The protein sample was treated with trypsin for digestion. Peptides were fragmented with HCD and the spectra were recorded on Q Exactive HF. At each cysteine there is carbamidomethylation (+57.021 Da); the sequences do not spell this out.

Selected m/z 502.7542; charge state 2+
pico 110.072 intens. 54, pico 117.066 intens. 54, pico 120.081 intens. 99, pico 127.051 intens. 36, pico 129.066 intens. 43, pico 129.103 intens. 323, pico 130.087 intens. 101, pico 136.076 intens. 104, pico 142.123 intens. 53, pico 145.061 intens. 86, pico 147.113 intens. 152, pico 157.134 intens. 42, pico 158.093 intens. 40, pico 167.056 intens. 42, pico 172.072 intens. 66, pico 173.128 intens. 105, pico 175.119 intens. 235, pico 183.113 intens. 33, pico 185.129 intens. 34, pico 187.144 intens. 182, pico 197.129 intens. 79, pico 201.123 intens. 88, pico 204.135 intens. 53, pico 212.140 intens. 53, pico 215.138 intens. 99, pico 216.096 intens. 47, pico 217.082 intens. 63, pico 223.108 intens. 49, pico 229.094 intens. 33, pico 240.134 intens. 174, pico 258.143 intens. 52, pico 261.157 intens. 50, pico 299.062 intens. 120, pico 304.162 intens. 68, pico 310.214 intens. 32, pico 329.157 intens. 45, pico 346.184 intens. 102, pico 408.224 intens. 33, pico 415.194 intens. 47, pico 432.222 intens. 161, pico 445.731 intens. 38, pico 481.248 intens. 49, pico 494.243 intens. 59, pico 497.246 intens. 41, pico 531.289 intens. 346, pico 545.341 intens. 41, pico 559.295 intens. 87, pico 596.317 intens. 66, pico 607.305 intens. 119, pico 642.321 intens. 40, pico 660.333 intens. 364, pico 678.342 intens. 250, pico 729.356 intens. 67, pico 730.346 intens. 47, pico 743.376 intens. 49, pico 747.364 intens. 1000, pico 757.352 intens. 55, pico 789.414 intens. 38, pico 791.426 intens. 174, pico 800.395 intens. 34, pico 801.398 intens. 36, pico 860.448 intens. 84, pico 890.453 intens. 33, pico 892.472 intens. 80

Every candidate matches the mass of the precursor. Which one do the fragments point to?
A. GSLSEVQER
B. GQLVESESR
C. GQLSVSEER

GSLSEVQER, listed as A. Ion matches (b and y): 9 for A, 1 for B and 2 for C.

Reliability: 99%
Peak assignments: a_2 at 117.07; b_2-18 at 127.05; b_2 at 145.06; y_1-17 at 158.09; int. SL-28 at 173.13; y_1 at 175.12; int. SL-18 at 183.11; int. SL at 201.12; int. SE at 217.08; b_3-18 at 240.13; b_3 at 258.14; y_2 at 304.16; y_3-17 at 415.19; y_3 at 432.22; parent-17^2+ at 494.24; y_4 at 531.29; y_5-18 at 642.32; y_5 at 660.33; y_6-18 at 729.36; y_6 at 747.36; y_7 at 860.45